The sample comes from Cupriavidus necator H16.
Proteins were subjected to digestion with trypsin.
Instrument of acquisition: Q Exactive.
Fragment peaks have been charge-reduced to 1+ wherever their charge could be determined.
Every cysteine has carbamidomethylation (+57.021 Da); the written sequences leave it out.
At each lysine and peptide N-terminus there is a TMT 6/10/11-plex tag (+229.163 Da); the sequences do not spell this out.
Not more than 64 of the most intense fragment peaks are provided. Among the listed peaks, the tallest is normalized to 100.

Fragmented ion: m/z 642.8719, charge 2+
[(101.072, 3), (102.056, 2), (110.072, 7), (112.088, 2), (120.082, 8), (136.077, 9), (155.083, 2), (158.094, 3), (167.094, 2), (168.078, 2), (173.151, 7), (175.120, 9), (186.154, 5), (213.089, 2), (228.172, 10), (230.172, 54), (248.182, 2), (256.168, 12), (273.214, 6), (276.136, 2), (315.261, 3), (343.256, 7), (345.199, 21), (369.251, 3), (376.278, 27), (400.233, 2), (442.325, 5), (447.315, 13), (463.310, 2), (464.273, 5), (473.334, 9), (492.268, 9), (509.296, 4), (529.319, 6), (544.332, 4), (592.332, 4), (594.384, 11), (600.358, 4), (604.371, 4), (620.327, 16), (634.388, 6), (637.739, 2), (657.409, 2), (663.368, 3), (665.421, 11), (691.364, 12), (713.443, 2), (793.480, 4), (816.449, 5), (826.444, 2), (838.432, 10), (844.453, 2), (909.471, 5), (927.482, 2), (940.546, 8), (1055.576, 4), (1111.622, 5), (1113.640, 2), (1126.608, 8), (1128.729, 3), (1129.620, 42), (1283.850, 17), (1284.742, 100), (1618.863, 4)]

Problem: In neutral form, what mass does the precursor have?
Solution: Take the m/z, subtract 1.00728, multiply what remains by 2, and you get 1283.729 Da.

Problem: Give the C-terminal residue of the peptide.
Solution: Lysine, K.

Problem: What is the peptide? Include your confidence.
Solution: DFQAFAK (confidence 99%)

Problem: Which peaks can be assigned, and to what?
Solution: 376.278 [y1+], 447.315 [y2+], 594.384 [y3+], 665.421 [y4+], 793.480 [y5+], 940.546 [y6+], 345.199 [b1+], 492.268 [b2+], 620.327 [b3+], 691.364 [b4+], 838.432 [b5+], 909.471 [b6+], 464.273 [a2+], 592.332 [a3+], 663.368 [a4+], 1284.742 [parent+], 101.072 [Imm-Q], 120.082 [Imm-F], 230.172 [tag ion]

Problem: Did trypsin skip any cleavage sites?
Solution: Zero.

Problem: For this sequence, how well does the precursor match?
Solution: +1.0 ppm, based on a calculated m/z of 642.8713.

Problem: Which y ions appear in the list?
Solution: y1, y2, y3, y4, y5 and y6.

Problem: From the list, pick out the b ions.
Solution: b1, b2, b3, b4, b5 and b6.